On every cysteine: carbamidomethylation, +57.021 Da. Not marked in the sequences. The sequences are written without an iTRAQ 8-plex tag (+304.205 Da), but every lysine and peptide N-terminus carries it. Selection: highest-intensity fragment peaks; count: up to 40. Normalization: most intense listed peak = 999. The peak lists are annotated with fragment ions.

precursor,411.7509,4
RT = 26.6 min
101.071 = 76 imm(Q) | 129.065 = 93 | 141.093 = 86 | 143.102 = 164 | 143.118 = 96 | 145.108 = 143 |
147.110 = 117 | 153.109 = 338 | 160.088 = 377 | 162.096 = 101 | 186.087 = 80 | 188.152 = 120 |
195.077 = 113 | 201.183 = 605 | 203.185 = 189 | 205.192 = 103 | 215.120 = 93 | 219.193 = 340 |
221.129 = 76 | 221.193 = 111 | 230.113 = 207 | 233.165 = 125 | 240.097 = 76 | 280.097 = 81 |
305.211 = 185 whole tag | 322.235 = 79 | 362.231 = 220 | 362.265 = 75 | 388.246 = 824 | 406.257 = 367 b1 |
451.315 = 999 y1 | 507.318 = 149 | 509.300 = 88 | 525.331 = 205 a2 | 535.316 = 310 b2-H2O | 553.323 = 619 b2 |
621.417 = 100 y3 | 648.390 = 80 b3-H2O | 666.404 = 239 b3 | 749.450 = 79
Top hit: TFITQQGIK, probability 99%
Chemical formula: C61[13C]14H126N18[15N]2O20; Calculated monoisotopic mass: 1642.9868 Da; Precursor mass error: -7.5 ppm; Bonds covered: 5 of 8; Protein: AP-2 complex subunit mu (Ap2m1, P84091); Taxon: Mus musculus; Precursor neutral mass: 1642.974 Da; Residues whose order the peaks leave open: T4-Q6, G7-I8

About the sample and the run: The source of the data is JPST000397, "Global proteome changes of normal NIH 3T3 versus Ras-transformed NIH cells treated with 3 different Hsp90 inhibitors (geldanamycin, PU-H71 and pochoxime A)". The sample under study is from Mus musculus. Conditions of this sample: material: cultured fibroblast cells; time: 24 h treatment; medium: DMEM with 10% fetal bovine serum; mixed in run: normal NIH-3T3 and Ras-transformed NIH-3T3 cells treated with vehicle (DMSO), geldanamycin, PU-H71 or pochoxime A. The digesting enzyme was trypsin. The measurements were made on TripleTOF 5600.